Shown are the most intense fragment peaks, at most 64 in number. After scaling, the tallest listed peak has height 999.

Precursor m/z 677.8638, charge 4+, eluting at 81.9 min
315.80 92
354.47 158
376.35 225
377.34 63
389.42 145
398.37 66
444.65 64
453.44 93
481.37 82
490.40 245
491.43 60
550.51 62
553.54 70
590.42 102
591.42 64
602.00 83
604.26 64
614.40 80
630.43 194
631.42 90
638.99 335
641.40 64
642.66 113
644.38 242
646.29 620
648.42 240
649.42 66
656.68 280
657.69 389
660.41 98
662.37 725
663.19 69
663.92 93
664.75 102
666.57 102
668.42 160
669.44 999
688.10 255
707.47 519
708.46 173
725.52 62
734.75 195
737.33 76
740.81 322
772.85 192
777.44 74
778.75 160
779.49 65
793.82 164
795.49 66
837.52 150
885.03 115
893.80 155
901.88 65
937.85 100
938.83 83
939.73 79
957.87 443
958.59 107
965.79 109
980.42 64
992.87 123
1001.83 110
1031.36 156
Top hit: (+229.16)-NHILPPMDHSTISLQM(+15.99)GTNK(+229.16)
Est. probability: 98%
Alternative assignments: n/a
PTMs: a TMT 6/10/11-plex tag on the N-terminus, oxidation on M16 and a TMT 6/10/11-plex tag on K20; Molecular formula: C111[13C]8H196N30[15N]2O35S2; Mass error: +2.6 ppm; Matched intensity: 46%; Backbone bonds with an ion: 9 of 19; Protein: Calponin-2 (CNN2, Q99439); Taxon: Homo sapiens; Neutral mass: 2707.426 Da
Matched peaks:
669.44  y10++
707.47  b4+
957.87  b15++
638.99  b15+++
740.81  b18+++
490.40  y2+
648.42  y4+
376.35  y1+
630.43  y4-H2O+
708.46  b4+ isotope
793.82  b12++
354.47  b4++
1031.36  b16++
893.80  b14++
1001.83  y16++
631.42  y4-H2O+ isotope
481.37  b2+
777.44  y5-H2O+
398.37  y5++
649.42  y4+ isotope
795.49  y5+
377.34  y1+ isotope
491.43  y2+ isotope

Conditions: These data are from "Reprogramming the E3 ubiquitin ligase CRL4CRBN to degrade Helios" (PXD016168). The sample was prepared from Homo sapiens. Sample conditions: run type: fraction series; strain: Jurkat; material: cells; health: T-cell acute lymphoblastic leukemia cell line; time: 4 hours; tmt channels: vehicle (DMSO) x3, ALV1 1 µM, ALV2 1 µM; fraction: 8. Peptides were generated by digestion with trypsin. The instrument was Orbitrap Fusion Lumos, and the fragmentation method was CID. Expect fragment mass errors of up to 0.5 m/z.